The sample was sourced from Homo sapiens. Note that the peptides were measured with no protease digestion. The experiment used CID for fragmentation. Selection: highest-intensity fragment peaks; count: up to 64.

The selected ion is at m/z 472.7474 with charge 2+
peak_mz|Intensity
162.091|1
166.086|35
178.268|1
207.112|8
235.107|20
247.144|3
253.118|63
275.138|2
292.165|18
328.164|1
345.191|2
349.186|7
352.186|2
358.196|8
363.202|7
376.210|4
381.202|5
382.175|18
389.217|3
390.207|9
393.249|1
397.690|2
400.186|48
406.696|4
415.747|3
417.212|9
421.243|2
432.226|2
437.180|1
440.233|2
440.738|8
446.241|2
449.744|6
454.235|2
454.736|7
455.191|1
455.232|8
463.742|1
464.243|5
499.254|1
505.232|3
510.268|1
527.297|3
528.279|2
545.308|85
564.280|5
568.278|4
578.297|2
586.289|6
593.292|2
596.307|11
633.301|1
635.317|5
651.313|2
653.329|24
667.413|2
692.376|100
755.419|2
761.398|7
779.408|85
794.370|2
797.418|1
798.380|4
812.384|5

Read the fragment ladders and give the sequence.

The uncharged mass of the precursor at m/z 472.7474 (2+) is 943.480 Da.

Beginning at water plus a proton (19.018), read the y ions from the C-terminus:
y1 166.086: +147.068 = F
y2 253.118: +87.032 = S
y3 400.186: +147.068 = F
y4 499.254: +99.068 = V
y5 596.307: +97.053 = P
y6 653.329: +57.022 = G
Final y -> MH+: 291.16 = a mass that would fit K + Y

Series: b; read from: N-terminus; start: a proton (1.007):
b2 292.165: +291.158 = a mass that would fit K + Y
b3 349.186: +57.021 = G
b4 446.241: +97.055 = P
b5 545.308: +99.067 = V
b6 692.376: +147.068 = F
b7 779.408: +87.032 = S
MH+ less water exceeds the last b ion by 147.07, corresponding to F

Partial sequence: {291.158}GPVFSF.

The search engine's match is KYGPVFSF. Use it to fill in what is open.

291.158 Da is KY, whose residues add up to 291.158.
Its calculated mass is 943.480 Da, and the precursor gives 943.480.

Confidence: near certain
Interpreted peaks:
- 166.086: y1
- 253.118: y2
- 400.186: y3
- 499.254: y4
- 596.307: y5
- 653.329: y6
- 292.165: b2
- 349.186: b3
- 446.241: b4
- 545.308: b5
- 692.376: b6
- 779.408: b7
- 390.207: b7^2
- 235.107: y2-H2O
- 382.175: y3-H2O
- 578.297: y5-H2O
- 635.317: y6-H2O
- 798.380: y7-H2O
- 275.138: b2-NH3
- 527.297: b5-H2O
- 528.279: b5-NH3
- 761.398: b7-H2O
- 381.202: b7-H2O^2
- 463.742: precursor-H2O^2
- 247.144: int VF
- 417.212: int YGPV